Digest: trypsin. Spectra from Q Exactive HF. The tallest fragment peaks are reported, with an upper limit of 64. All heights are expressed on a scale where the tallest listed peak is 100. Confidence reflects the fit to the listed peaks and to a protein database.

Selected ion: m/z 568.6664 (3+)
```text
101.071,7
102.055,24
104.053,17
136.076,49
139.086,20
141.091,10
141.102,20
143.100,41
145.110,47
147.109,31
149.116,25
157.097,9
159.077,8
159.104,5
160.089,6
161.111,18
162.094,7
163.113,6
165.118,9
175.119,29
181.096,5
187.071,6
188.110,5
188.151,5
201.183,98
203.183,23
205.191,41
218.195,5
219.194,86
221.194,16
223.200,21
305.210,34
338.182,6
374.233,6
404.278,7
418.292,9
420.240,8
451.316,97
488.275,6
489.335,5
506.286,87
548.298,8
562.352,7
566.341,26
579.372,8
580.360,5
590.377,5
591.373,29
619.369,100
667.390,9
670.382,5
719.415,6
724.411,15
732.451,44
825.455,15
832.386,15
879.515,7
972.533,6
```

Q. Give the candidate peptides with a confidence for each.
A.
#1 (+304.21)-SNILFTGTDK(+304.21): almost certain

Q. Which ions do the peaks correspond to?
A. 305.210 -> whole tag, 451.316 -> y1, 488.275 -> b2-H2O, 506.286 -> b2, 566.341 -> y2, 591.373 -> a3, 619.369 -> b3, 667.390 -> y3, 724.411 -> y4, 732.451 -> b4, 825.455 -> y5, 879.515 -> b5, 972.533 -> y6